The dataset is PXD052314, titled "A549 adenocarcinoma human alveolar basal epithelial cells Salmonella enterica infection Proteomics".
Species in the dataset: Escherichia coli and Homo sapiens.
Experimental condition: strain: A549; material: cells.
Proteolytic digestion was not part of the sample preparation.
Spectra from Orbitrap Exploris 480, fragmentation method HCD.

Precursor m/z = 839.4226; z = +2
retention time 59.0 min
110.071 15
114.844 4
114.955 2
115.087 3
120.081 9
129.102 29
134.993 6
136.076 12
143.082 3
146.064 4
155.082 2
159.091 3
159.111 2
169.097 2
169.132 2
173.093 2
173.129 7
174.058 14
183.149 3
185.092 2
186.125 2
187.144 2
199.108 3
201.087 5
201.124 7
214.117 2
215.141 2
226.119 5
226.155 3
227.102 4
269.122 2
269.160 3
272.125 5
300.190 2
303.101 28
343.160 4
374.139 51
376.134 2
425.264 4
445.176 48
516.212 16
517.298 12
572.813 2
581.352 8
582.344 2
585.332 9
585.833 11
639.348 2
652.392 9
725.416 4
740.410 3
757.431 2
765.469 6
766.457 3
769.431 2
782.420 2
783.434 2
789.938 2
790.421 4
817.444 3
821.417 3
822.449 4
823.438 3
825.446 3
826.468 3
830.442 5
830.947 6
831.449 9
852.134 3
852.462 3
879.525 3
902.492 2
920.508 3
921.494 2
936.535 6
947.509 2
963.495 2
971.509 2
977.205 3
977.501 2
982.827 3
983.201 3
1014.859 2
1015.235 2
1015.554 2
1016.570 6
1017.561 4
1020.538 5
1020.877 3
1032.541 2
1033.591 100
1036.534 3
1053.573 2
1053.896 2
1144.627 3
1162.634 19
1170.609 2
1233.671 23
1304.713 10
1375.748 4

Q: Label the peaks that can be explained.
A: y2 +HI 269.160 | y3 +R 425.264 | y5 +GV 581.352 | y6 +A 652.392 | y7 +L 765.469 | y8 +N 879.525 | y9 +G 936.535 | y10 +P 1033.591 | y10^2 517.298 | y11 +E 1162.634 | y12 +A 1233.671 | y13 +A 1304.713 | y14 +A 1375.748 | b1 +(ac)-M 174.058 | b2 +E 303.101 | b3 +A 374.139 | b4 +A 445.176 | b5 +A 516.212 | y10-NH3 1016.570 | y11-H2O 1144.627 | y11-H2O^2 572.813 | a1 146.064 | internal AA-CO 115.087 | internal AA 143.082 | internal PG 155.082 | internal EA-CO 173.093 | internal EP-CO 199.108 | internal EA 201.087 | internal AAA 214.117 | internal EP 227.102 | internal PGN 269.122 | internal EAA 272.125 | internal EAAA 343.160 | H immonium 110.071

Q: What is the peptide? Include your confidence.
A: (ac)-MEAAAEPGNLAGVRHI - 0.99

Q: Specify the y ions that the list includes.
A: y2, y3, y5, y6, y7, y8, y9, y10, y11, y12, y13 and y14.

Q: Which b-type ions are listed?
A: b1, b2, b3, b4 and b5.

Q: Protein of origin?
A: Cytosolic Fe-S cluster assembly factor NUBP2 (NUBP2, Q9Y5Y2, Homo sapiens), residues 1 to 16.